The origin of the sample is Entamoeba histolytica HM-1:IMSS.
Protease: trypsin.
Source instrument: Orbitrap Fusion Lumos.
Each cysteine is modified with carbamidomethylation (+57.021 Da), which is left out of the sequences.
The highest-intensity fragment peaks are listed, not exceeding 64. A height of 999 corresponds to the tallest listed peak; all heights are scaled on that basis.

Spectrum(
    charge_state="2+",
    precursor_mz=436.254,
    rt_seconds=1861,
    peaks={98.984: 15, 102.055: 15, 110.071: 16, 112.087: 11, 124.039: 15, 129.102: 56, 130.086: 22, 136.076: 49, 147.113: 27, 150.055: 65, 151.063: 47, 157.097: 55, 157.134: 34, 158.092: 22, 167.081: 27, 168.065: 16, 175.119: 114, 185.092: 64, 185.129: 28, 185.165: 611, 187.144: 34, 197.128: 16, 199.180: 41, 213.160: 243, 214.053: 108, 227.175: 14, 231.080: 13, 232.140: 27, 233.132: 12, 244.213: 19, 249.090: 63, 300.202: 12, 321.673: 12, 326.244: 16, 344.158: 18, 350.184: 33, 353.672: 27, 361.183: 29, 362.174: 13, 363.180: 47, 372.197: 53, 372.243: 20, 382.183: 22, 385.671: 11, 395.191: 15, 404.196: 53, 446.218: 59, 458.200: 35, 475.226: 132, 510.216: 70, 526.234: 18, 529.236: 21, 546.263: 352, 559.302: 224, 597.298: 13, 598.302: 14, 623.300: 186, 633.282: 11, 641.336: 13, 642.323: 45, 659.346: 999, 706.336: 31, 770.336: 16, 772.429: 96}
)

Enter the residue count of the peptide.
Number of residues: 8.

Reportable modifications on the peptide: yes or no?
None to report.

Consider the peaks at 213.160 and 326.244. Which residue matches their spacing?
The separation is 113.084, consistent with leucine or isoleucine (L/I) at residue mass 113.084.

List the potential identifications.
VILANGER - 0.99

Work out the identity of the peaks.
175.119 (y1); 361.183 (y3); 475.226 (y4); 546.263 (y5); 659.346 (y6); 772.429 (y7); 213.160 (b2); 326.244 (b3); 158.092 (y1-NH3); 344.158 (y3-NH3); 458.200 (y4-NH3); 529.236 (y5-NH3); 641.336 (y6-H2O); 642.323 (y6-NH3); 185.165 (a2); 157.134 (int(LA-CO)); 185.129 (int(LA)); 199.180 (int(IL-CO)); 227.175 (int(IL)); 102.055 (E immonium); 112.087 (R-NH3 immonium)
Likely co-fragmented peptide: TM(ox)LM(ox)MGR (2+), giving 232.140 (y2); 249.090 (b2); 362.174 (b3); 363.180 (y3); 510.216 (y4); 623.300 (y5); 770.336 (y6)